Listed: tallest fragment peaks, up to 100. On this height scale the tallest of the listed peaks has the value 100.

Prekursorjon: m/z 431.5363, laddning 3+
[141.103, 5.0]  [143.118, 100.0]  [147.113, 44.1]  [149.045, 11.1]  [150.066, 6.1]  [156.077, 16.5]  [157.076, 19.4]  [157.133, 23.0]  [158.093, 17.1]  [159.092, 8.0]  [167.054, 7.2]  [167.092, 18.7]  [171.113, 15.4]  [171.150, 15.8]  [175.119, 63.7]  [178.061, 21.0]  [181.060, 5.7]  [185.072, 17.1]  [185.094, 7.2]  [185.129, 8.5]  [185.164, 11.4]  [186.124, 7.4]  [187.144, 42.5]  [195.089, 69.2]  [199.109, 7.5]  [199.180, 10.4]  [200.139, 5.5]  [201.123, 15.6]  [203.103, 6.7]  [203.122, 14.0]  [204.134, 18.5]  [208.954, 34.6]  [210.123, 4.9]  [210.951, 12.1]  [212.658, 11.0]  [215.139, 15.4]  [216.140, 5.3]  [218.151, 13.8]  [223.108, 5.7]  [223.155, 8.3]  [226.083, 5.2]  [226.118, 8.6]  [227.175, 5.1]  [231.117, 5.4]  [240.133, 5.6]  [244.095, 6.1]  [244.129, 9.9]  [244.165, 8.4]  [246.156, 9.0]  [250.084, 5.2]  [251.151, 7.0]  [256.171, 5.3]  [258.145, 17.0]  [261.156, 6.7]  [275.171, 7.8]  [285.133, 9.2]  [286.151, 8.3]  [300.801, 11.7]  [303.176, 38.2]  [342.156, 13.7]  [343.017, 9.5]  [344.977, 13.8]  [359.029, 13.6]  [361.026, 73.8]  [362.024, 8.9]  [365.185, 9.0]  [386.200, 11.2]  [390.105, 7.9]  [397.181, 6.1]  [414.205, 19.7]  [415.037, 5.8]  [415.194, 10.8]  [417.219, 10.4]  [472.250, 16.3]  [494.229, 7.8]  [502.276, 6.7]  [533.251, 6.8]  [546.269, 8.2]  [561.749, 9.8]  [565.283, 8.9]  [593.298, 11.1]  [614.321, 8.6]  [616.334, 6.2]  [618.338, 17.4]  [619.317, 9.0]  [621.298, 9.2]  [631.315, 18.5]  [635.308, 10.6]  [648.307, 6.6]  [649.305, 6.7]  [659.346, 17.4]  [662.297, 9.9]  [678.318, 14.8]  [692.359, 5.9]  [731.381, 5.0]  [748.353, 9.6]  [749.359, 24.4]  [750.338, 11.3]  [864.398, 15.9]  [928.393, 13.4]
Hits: {"GIGHFC[Carbamidomethyl]QQM[Oxidation]AK": "85%"}
Modified residues: carbamidomethylation on C6 and oxidation on M9
Intensity explained: 18%
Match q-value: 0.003
Source protein: Serine dehydratase-like (Sdsl, A0A6N3IN21)
Precursor neutral mass: 1291.587 Da
Order taken from the database: G1-I2, G3-C6
Labelled peaks: 147.113 is y1 +K; 218.151 is y2 +A; 365.185 is y3 +M[Oxidation]; 621.298 is y5 +QQ; 561.749 is y9^2; 171.113 is b2 +GI; 928.393 is b8; 201.123 is y2-17; 864.398 is y7-64; 210.123 is b3-18; 143.118 is a2; 200.139 is a3

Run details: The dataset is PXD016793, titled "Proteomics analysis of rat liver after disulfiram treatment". Sample from Rattus norvegicus. The sample: strain: Sprague-Dawley; material: liver; treatment: disulfiram; dose: 100 mg/kg body weight; medium: standard diet; time: 12 weeks. Proteins were subjected to digestion with trypsin. Data were collected with HCD fragmentation on Q Exactive.